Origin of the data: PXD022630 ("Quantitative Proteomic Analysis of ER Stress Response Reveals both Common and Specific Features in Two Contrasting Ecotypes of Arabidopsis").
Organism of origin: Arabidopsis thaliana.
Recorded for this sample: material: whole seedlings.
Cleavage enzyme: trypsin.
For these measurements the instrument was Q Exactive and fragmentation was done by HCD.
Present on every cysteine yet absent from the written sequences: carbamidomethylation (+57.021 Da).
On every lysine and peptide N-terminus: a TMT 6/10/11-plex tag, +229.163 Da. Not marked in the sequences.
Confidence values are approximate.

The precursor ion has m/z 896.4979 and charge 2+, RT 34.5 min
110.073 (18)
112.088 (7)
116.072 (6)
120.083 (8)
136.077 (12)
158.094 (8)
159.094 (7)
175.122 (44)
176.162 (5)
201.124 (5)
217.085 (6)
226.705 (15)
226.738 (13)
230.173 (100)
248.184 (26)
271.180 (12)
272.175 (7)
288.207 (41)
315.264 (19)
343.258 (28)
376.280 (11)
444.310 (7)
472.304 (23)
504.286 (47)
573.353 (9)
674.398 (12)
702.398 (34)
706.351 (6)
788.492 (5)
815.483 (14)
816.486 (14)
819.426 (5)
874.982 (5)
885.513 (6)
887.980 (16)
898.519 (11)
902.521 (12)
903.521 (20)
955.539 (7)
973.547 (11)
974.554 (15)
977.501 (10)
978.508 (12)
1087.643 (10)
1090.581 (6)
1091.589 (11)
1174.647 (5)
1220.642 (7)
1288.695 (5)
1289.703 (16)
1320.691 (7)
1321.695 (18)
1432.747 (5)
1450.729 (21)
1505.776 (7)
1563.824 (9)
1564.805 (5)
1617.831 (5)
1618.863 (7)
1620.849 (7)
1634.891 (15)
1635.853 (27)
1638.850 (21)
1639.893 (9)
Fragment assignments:
- whole tag, 230.173
- y4, 504.286
- y1, 175.122
- y2, 288.207
- b4, 702.398
- b1, 343.258
- b2, 472.304
- a1, 315.264
- precursor-17(2+), 887.980
- b5+i, 816.486
- b5, 815.483
- b6, 902.521
- y2-17, 271.180
- a4, 674.398
- b7, 973.547
- y9, 977.501
- b3, 573.353
- y1-17, 158.094
- b7-18, 955.539
- a2, 444.310
- y12, 1320.691
- Imm-R-17, 112.088
- y10, 1090.581
- y6, 706.351
- int SE, 217.085
- y7, 819.426
- int IS, 201.124
- b10, 1288.695
Peptide call: LETEISALSDSELR 99%
PTMs: only the fixed ones
Mass error: +19.4 ppm
Matched intensity: 56%
Cleavages seen: 11 of 13
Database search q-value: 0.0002